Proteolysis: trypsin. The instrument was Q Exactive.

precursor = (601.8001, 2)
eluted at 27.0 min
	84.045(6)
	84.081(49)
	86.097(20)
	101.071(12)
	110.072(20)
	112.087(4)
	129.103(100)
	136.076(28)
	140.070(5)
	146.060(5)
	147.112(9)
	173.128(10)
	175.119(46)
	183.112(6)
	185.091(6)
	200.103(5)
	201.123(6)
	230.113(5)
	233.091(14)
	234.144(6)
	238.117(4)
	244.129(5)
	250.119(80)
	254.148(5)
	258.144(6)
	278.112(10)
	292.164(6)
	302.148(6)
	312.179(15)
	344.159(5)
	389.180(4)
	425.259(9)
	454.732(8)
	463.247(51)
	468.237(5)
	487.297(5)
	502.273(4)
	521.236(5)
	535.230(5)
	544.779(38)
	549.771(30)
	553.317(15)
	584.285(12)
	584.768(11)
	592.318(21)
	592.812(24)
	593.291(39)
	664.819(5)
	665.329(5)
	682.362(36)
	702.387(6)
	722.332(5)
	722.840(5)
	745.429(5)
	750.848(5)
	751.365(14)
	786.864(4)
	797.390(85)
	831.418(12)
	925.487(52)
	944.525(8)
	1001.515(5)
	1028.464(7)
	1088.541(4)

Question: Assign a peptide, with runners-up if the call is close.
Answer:
#1 NYKDEQLHR (prob. 99%)

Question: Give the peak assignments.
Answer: 84.045 is Imm-E-H2O, 84.081 is Imm-K-NH3, 86.097 is Imm-L/I, 101.071 is Imm-Q, 110.072 is Imm-H, 112.087 is Imm-R-NH3, 136.076 is Imm-Y, 175.119 is y1+, 244.129 is KD internal, 250.119 is a2+, 278.112 is b2+, 292.164 is YK internal, 312.179 is y2+, 389.180 is b3-NH3+, 425.259 is y3+, 454.732 is y7-NH3++, 463.247 is y7++, 521.236 is b4+, 544.779 is y8++, 553.317 is y4+, 593.291 is p-NH3++, 665.329 is y5-NH3+, 682.362 is y5+, 797.390 is y6+, 925.487 is y7+, 1088.541 is y8+

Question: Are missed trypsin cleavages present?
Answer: 1 skipped, after K3.

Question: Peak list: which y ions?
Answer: y1, y2, y3, y4, y5, y6, y7 and y8.

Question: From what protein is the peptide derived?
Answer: Rapamycin-insensitive companion of mTOR (RICTOR, Q6R327, Homo sapiens), residues 564 to 572 (shared; other genes: 1).